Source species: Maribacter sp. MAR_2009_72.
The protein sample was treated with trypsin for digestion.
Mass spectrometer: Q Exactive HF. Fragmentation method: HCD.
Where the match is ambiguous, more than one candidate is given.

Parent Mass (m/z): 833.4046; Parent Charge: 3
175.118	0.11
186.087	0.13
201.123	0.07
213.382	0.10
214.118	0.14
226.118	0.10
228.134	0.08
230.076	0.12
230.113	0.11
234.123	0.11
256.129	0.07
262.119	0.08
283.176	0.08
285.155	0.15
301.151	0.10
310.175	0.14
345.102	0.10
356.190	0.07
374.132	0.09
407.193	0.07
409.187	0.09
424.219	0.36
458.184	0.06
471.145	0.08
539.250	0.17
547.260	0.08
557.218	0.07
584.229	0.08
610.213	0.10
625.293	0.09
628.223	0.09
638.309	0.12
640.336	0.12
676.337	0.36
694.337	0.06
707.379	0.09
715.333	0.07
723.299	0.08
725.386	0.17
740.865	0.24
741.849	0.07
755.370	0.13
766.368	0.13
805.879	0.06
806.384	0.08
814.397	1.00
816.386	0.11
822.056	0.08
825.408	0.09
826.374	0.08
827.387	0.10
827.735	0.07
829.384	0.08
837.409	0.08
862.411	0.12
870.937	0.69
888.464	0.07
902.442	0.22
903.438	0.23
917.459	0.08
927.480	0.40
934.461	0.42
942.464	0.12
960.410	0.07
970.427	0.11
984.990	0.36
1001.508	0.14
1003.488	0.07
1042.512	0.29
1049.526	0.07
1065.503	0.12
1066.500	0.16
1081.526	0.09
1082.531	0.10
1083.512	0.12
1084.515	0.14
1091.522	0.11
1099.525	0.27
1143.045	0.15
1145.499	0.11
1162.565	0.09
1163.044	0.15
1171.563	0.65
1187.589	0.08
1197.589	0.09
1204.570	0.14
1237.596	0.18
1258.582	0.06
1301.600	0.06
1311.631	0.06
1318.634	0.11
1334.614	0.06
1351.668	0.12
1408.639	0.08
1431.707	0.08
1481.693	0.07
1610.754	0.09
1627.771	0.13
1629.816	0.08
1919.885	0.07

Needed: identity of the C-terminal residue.
K = lysine.

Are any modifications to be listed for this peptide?
None to report.

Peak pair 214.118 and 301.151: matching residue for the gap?
The match is serine (S): gap 87.033, residue mass 87.032.

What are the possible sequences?
  GVGSNDDLIFENRFPAGAVDNYK: 99%

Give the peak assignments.
- 310.175: y2
- 424.219: y3
- 539.250: y4
- 638.309: y5
- 766.368: y7
- 837.409: y8
- 934.461: y9
- 1081.526: y10
- 1351.668: y12
- 676.337: y12^2
- 740.865: y13^2
- 1627.771: y14
- 814.397: y14^2
- 870.937: y15^2
- 927.480: y16^2
- 984.990: y17^2
- 1042.512: y18^2
- 1099.525: y19^2
- 1143.045: y20^2
- 1171.563: y21^2
- 214.118: b3
- 301.151: b4
- 407.193: y3-17
- 1610.754: y14-17
- 805.879: y14-17^2
- 862.411: y15-17^2
- 1162.565: y21-18^2
- 1163.044: y21-17^2
- 628.223: b7-17
- 827.387: precursor-18^3
- 827.735: precursor-17^3
- 226.118: PAG internal
- 228.134: GAV internal
- 230.076: ND internal
- 345.102: NDD internal
- 374.132: GSND internal
- 458.184: NDDL internal
- 547.260: FENR internal
- 806.384: y14-17^2 13C
- 1082.531: y10 13C

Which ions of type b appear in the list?
b3 and b4.

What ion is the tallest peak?
That's y14^2 at m/z 814.397, in other words the last 14 residues (FENRFPAGAVDNYK), charge 2+.